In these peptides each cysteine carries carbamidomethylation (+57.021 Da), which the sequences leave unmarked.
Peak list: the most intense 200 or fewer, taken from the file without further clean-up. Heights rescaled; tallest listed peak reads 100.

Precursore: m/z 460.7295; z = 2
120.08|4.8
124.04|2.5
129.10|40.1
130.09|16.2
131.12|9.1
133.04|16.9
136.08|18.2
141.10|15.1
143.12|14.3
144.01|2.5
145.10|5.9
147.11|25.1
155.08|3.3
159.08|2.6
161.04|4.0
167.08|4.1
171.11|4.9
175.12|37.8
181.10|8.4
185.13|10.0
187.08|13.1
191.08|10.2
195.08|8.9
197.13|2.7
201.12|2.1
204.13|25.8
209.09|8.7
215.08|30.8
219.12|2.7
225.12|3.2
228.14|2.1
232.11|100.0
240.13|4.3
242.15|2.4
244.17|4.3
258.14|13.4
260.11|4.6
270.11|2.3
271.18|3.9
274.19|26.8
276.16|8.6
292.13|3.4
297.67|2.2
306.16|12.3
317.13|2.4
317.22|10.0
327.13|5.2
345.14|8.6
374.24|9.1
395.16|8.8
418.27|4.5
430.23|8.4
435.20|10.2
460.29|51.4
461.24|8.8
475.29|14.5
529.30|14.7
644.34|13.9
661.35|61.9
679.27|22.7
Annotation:
m/z 175.12: y1+
m/z 306.16: y2+
m/z 435.20: y3+
m/z 679.27: y5+
Best hit: KLDEEMR [80%]

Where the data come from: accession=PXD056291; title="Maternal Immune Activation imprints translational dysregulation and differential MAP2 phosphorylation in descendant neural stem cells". Biological source: Mus musculus. Experimental condition: material: neural stem cell line from fetal forebrain. Digestion of the proteins employed trypsin. Spectra were acquired on Q Exactive.